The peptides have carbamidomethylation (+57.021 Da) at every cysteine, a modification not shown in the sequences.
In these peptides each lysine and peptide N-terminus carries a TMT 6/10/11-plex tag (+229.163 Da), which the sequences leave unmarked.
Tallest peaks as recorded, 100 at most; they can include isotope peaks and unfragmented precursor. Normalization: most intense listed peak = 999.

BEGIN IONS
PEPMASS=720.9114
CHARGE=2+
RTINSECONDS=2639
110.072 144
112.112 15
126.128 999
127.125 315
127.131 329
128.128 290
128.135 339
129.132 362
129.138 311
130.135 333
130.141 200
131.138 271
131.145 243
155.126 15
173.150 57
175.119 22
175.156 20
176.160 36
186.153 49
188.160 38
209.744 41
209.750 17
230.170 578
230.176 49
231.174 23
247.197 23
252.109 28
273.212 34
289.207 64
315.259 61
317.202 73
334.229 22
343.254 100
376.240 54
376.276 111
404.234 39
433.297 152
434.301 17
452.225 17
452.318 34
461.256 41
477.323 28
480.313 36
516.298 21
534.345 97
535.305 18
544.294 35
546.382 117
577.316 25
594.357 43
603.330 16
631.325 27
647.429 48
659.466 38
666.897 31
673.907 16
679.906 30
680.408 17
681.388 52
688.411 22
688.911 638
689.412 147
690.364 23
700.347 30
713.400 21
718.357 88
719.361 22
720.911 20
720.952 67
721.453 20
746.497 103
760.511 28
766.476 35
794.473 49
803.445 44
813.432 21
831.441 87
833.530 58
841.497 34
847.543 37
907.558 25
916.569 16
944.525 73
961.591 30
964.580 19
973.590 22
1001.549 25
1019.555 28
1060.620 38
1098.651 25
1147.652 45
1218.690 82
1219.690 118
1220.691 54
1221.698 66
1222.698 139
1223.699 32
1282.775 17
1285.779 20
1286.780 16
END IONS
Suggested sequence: SSGM[Oxidation]SSLLGK [0.99]
Chemical formula: C55[13C]8H111N13[15N]2O20S
Calculated monoisotopic mass: 1439.8060 Da
Mass error: +1.6 ppm
Intensity explained: 73%
Backbone bonds with an ion: 9 of 9
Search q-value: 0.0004
Species: Homo sapiens
Observed mass: 1439.808 Da
Residues the ladder does not order: none
What each peak is:
- 126.128: reporter
- 688.911: precursor-CH4SO++
- 230.170: cleaved tag
- 129.132: reporter
- 128.135: reporter
- 130.135: reporter
- 127.131: reporter
- 127.125: reporter
- 129.138: reporter
- 128.128: reporter
- 131.138: reporter
- 131.145: reporter
- 130.141: reporter
- 433.297: y2
- 689.412: precursor-CH4SO++ iso1
- 546.382: y3
- 376.276: y1
- 746.497: y5
- 718.357: b6-CH4SO
- 831.441: b7-CH4SO
- 317.202: b1
- 944.525: b8-CH4SO
- 289.207: a1
- 833.530: y6
- 376.240: a2
- 461.256: b3
- 404.234: b2
- 1060.620: y9-CH4SO
- 659.466: y4
- 544.294: b4-CH4SO
- 631.325: b5-CH4SO
- 1001.549: b9-CH4SO
- 231.174: cleaved tag iso1
- 973.590: y8-CH4SO
- 719.361: b6-CH4SO iso1
- 720.911: precursor++
- 434.301: y2 iso1
- 916.569: y7-CH4SO

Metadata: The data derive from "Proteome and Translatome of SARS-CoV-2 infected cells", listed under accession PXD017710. The sample originates from Homo sapiens. Proteins were proteolysed with trypsin. Setup: Q Exactive HF, HCD.